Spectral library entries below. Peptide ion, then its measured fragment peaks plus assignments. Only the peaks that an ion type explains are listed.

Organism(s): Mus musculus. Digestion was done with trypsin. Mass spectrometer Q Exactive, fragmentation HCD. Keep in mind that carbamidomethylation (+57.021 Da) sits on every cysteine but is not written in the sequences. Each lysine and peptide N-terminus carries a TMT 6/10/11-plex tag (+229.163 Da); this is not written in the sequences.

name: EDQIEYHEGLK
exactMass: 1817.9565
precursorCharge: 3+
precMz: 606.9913
MZ: [101.071, 102.055, 110.071, 136.075, 230.170, 239.113, 249.098, 267.108, 273.134, 301.129, 331.217, 359.212, 376.275, 397.740, 406.744, 430.173, 474.239, 488.276, 489.359, 546.380, 572.776, 574.302, 602.297, 637.297, 657.413, 665.809, 675.423, 687.386, 715.381, 812.482, 816.429, 844.423, 975.546, 979.492, 1007.486, 1104.588]
int: [0.02, 0.10, 1.00, 0.35, 0.34, 0.04, 0.02, 0.07, 0.06, 0.08, 0.02, 0.04, 0.25, 0.01, 0.10, 0.03, 0.18, 0.02, 0.07, 0.43, 0.03, 0.04, 0.35, 0.02, 0.07, 0.02, 0.34, 0.06, 0.20, 0.08, 0.08, 0.46, 0.02, 0.08, 0.21, 0.01]
label: ["imm Q", "imm E", "imm H", "imm Y", "tag ion", "int(HE-CO)", "int(HE-H2O)", "int(HE)", "int(YH-CO)", "int(YH)", "a1", "b1", "y1", "y5-H2O^2", "y5^2", "int(EYH)", "b2", "y6^2", "y2", "y3", "b7^2", "a3", "b3", "b8^2", "y4-H2O", "b9^2", "y4", "a4", "b4", "y5", "a5", "b5", "y6", "a6", "b6", "y7"]
ID confidence: very strong

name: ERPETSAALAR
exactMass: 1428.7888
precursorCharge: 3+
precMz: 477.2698
MZ: [102.055, 112.087, 157.108, 158.092, 175.119, 199.107, 227.102, 229.129, 230.112, 230.170, 246.156, 258.159, 298.173, 331.216, 342.212, 345.196, 359.214, 359.237, 371.207, 430.277, 465.247, 498.286, 500.766, 501.312, 536.284, 588.345, 592.826, 628.336, 689.392, 724.379, 818.431, 915.491, 1000.519, 1043.566, 1071.563]
int: [0.06, 0.25, 0.07, 0.31, 1.00, 0.08, 0.11, 0.17, 0.05, 0.35, 0.10, 0.17, 0.11, 0.05, 0.07, 0.08, 0.12, 0.11, 0.07, 0.27, 0.08, 0.38, 0.32, 0.21, 0.60, 0.31, 0.22, 0.06, 0.25, 0.15, 0.08, 0.21, 0.05, 0.09, 0.17]
label: ["imm E", "imm R-NH3", "y1-H2O", "y1-NH3", "y1", "int(PE-CO)", "int(PE)", "y2-NH3", "int(SAA)", "tag ion", "y2", "b2^2", "b3-NH3^2", "a1", "y3-NH3", "y7^2", "b1", "y3", "b4^2", "y4", "b6^2", "b2-NH3", "b7^2", "y5", "b8^2", "y6", "b9^2", "b10^2", "y7", "b4-NH3", "y8", "y9", "b7", "a8", "b8"]
ID confidence: very strong

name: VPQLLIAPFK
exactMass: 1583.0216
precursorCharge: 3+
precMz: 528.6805
MZ: [101.071, 120.081, 141.102, 157.133, 169.097, 185.128, 198.123, 199.180, 217.133, 226.118, 227.175, 230.170, 245.128, 301.243, 310.701, 329.238, 339.202, 346.220, 359.249, 376.275, 426.289, 452.286, 523.343, 526.354, 554.349, 602.384, 620.395, 639.438, 667.432, 691.432, 752.521, 780.516, 804.516, 893.601]
int: [0.02, 0.25, 0.06, 0.03, 0.04, 0.01, 0.02, 0.05, 0.13, 0.15, 0.04, 0.49, 0.03, 0.14, 0.31, 0.54, 0.14, 0.02, 0.01, 0.65, 0.02, 0.05, 0.53, 0.06, 0.81, 0.02, 0.91, 0.17, 1.00, 0.25, 0.05, 0.47, 0.07, 0.03]
label: ["imm Q", "imm F", "int(AP-CO)", "int(IA-CO)", "int(AP)", "int(IA)", "int(PQ-CO)", "int(LL-CO)", "int(PF-CO)", "int(PQ)", "int(LL)", "tag ion", "int(PF)", "a1", "y3^2", "b1", "int(PQL)", "y4^2", "y1-NH3", "y1", "b2", "int(PQLL)", "y2", "a3", "b3", "y3-H2O", "y3", "a4", "b4", "y4", "a5", "b5", "y5", "b6"]
ID confidence: very strong

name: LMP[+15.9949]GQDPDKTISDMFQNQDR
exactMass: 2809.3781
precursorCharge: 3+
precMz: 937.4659
MZ: [101.071, 104.053, 112.087, 120.081, 158.092, 175.119, 230.170, 243.108, 299.135, 315.259, 343.254, 414.161, 446.299, 474.294, 515.219, 532.247, 570.342, 671.389, 754.409, 772.419, 807.374, 856.433, 887.448, 953.467, 962.473, 1053.443, 1099.527, 1140.470, 1169.049, 1234.573, 1253.553, 1354.608]
int: [0.06, 0.06, 0.05, 0.09, 0.06, 0.53, 1.00, 0.05, 0.05, 0.28, 0.67, 0.16, 0.12, 0.60, 0.04, 0.04, 0.04, 0.04, 0.04, 0.04, 0.05, 0.39, 0.54, 0.05, 0.71, 0.05, 0.11, 0.12, 0.11, 0.05, 0.06, 0.09]
label: ["imm Q", "imm M", "imm R-NH3", "imm F", "y1-NH3", "y1", "tag ion", "int(QN)", "int(P[+15.9949]GQ)", "a1", "b1", "int(P[+15.9949]GQD)", "a2", "b2", "y4-NH3", "y4", "int(PDK)", "int(PDKT)", "b5-H2O", "b5", "y6", "y12^2", "b6", "y14-H2O^2", "y14^2", "y8", "b8", "y9", "y18^2", "y19^2", "y10", "y11"]
ID confidence: strong
Other contenders: LM[+15.9949]PGQDPDKTISDMFQNQDR (very weak)